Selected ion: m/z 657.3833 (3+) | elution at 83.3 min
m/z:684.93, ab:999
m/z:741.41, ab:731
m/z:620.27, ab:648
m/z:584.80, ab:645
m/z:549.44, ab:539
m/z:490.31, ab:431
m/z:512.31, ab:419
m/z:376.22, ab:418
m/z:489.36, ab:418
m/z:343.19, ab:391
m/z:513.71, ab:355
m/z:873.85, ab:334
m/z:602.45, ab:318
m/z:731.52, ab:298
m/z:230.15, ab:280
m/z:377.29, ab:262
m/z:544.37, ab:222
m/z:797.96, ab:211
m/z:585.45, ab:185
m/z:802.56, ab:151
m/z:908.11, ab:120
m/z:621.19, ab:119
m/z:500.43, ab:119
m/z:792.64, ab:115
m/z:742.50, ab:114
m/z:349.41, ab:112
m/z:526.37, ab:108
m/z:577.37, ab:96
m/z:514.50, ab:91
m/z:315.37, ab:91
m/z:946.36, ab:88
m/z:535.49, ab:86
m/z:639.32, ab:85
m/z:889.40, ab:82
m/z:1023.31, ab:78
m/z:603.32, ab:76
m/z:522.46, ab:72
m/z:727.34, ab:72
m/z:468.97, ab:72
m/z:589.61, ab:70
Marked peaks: 343.19 (b1); 376.22 (y1); 489.36 (y2); 513.71 (b7²⁺); 549.44 (b8²⁺); 584.80 (b9²⁺); 602.45 (y3); 603.32 (y3+i); 620.27 (b10²⁺); 684.93 (b11²⁺); 731.52 (y4); 741.41 (b12²⁺); 797.96 (b13²⁺); 802.56 (y5); 889.40 (b6)
Candidate: (tmt)-ILVQGC(mmts)HAAAELIK(tmt), probability 0.99
Calculated mass: 1969.1259 Da | Share of listed intensity explained: 62% | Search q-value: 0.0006 | Order taken from the database: L2-C6

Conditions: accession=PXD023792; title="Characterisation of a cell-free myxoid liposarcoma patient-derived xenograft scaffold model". This sample is of Homo sapiens origin. Proteolysis: trypsin. The peptide ions were fragmented by CID; the mass spectrometer was Orbitrap Fusion. Expect fragment mass errors of up to 0.5 m/z.